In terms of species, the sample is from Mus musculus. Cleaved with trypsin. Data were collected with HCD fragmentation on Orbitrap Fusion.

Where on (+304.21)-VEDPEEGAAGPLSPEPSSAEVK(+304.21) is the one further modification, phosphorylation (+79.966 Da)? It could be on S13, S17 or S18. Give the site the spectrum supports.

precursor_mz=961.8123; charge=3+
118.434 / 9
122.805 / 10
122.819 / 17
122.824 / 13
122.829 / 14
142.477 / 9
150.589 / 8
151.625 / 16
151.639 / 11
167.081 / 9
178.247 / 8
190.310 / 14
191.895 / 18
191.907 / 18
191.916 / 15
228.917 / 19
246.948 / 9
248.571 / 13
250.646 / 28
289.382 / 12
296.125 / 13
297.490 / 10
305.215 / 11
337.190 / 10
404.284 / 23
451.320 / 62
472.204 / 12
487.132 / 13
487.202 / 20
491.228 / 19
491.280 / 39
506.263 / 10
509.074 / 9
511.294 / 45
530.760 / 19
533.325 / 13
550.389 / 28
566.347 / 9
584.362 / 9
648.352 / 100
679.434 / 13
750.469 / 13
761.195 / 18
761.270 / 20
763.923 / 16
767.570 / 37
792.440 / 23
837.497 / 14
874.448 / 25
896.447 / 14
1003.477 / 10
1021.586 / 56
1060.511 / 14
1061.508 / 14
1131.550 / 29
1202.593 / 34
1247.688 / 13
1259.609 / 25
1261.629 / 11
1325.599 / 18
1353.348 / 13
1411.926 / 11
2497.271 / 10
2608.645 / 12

For y7(2+) at 511.294, y7 at 1021.586 and y9 at 1247.688, S13 gives a match and placement on S17 gives none. y7(2+) at 511.294, y5 at 837.497 and y7 at 1021.586 can be matched with the modification on S13, but not with it on S18. It is on S13, making the peptide (+304.21)-VEDPEEGAAGPLS(+79.97)PEPSSAEVK(+304.21).

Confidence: firm, 99%
Explained peaks:
cleaved tag 305.215
b1 404.284
y1 451.320
int PSSAE 472.204
y7(2+) 511.294
b2 533.325
y2 550.389
b3 648.352
y3 679.434
y4 750.469
y12-H3PO4(2+) 763.923
y13-H3PO4(2+) 792.440
y5 837.497
b5 874.448
y7 1021.586
b7 1060.511
y18-NH3(2+) 1061.508
b8 1131.550
b9 1202.593
y9 1247.688
b10 1259.609